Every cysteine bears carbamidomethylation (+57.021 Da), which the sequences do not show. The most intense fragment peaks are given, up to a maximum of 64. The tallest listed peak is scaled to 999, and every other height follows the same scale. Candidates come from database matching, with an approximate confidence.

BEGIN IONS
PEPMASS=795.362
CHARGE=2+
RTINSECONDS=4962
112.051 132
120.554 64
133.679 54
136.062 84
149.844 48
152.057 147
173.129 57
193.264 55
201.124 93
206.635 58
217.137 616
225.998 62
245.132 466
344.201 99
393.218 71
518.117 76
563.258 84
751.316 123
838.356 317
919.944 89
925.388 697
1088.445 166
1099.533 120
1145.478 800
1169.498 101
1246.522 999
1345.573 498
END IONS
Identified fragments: internal VT-CO at 173.129 | internal VT at 201.124 | a2 at 217.137 | b2 at 245.132 | b3 at 344.201 | y4 at 563.258 | y6 at 751.316 | y7 at 838.356 | y8 at 925.388 | y9 at 1088.445 | y10 at 1145.478 | y11 at 1246.522 | y12 at 1345.573
Match: MIVTGYSSGMVECR, very strong
Molecular formula: C65H108N18O22S3; Explained intensity: 81%; Backbone bonds with an ion: 8 of 13; Neutral mass: 1588.709 Da; Order taken from the database: M1-I2, G9-M10, V11-R14

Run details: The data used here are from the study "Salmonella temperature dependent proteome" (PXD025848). The sample material stems from Salmonella enterica subsp. enterica serovar Typhimurium str. 14028S. Recorded for this sample: strain: 14028s (NCTC 12023); genotype: wild type; material: whole cell lysate; treatment: growth temperature 20 °C; medium: LB medium. Proteins were subjected to digestion with trypsin. Note that the instrument was Q Exactive.